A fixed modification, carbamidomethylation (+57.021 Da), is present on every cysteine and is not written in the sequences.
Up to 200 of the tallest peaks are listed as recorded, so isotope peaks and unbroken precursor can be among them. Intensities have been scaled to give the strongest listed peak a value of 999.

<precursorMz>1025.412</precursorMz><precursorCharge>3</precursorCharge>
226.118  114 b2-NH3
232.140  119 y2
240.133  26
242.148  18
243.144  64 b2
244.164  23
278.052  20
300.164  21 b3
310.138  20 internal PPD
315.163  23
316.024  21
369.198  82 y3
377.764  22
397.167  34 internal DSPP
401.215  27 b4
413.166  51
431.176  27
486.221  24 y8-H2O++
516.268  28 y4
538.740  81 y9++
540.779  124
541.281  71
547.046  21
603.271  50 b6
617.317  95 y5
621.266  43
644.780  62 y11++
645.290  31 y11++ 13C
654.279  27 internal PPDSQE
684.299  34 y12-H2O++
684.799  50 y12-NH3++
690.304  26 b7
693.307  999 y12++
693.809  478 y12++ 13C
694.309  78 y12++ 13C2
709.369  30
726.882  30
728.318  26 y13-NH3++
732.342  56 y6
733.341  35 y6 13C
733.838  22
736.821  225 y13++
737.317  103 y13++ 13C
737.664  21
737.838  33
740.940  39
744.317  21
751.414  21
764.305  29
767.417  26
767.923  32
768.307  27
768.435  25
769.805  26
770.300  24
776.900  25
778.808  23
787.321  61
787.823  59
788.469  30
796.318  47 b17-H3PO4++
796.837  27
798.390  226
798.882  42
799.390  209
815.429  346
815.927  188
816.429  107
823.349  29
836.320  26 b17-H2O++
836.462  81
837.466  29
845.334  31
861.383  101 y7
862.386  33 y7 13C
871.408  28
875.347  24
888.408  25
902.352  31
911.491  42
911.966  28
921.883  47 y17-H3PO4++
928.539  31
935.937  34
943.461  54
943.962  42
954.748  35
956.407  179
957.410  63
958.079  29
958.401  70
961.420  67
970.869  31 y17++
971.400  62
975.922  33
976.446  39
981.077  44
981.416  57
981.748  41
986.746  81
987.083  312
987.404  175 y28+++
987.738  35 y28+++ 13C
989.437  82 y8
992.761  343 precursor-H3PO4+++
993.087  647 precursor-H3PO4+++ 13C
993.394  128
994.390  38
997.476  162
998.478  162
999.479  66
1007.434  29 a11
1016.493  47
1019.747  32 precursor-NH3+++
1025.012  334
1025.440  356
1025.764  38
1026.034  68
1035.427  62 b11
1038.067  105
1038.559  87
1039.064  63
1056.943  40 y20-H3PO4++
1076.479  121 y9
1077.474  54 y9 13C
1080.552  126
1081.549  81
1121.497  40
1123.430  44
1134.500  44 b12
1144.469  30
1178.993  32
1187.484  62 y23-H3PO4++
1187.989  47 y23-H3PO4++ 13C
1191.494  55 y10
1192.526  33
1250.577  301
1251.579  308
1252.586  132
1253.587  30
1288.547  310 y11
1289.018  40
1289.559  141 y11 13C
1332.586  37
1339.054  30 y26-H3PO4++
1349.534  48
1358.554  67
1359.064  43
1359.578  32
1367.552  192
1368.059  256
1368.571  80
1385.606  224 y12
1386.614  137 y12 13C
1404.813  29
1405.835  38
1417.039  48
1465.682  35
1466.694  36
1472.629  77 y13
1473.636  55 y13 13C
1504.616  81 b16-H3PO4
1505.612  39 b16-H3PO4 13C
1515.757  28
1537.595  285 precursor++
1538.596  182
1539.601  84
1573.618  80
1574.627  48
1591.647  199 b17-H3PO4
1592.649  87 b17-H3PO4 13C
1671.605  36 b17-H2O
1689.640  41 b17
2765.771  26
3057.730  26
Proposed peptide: NKGTSDSSSGNVS(ph)EGDSPPDSQEDTFHGR
Confidence: secure, 98%
Modifications: phosphorylation on S13
Bond coverage: 20 of 28
From protein: PHD finger protein 10 (Phf10, Q9D8M7)
Protein positions: 314-342
Taxon: Mus musculus
Measured neutral mass: 3073.214 Da
Order not fixed by the main ion series: S5-D6, S8-N11, S13-D16, G28-R29

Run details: The origin of the sample is Mus musculus. Experimental condition: strain: E14TG2a embryonic stem cells; material: nuclear extract; genotype: 3xHA-E2F6 expressing; treatment: anti-HA immunoprecipitation. Acquisition was done on Q Exactive Plus.